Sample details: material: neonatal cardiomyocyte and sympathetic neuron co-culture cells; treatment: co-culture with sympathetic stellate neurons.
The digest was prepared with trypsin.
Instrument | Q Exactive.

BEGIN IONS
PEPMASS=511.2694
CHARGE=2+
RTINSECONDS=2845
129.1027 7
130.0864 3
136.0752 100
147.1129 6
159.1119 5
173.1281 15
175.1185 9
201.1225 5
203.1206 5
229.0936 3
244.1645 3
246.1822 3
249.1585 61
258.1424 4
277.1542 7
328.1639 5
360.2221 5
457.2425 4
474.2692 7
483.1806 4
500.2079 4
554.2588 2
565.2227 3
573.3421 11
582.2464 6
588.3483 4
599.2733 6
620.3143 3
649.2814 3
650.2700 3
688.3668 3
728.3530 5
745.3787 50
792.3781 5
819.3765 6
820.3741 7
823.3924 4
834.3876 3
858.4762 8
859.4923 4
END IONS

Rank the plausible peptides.
YLGDVNNVK (confident, 99%)

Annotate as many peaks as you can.
136.0752 -> immonium Y, 249.1585 -> a(2), 745.3787 -> y(7), 573.3421 -> y(5), 858.4762 -> y(8), 129.1027 -> y(1)-H2O, 474.2692 -> y(4), 277.1542 -> b(2), 147.1129 -> y(1), 328.1639 -> internal VNN, 360.2221 -> y(3), 728.3530 -> y(7)-NH3, 457.2425 -> y(4)-NH3, 130.0864 -> y(1)-NH3, 688.3668 -> y(6), 229.0936 -> internal NN, 246.1822 -> y(2)

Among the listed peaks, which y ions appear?
y1, y2, y3, y4, y5, y6, y7 and y8.

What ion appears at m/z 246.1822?
At m/z 246.1822: y(2), corresponding to the last 2 residues (VK), charge 1+.

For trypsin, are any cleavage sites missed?
None were missed.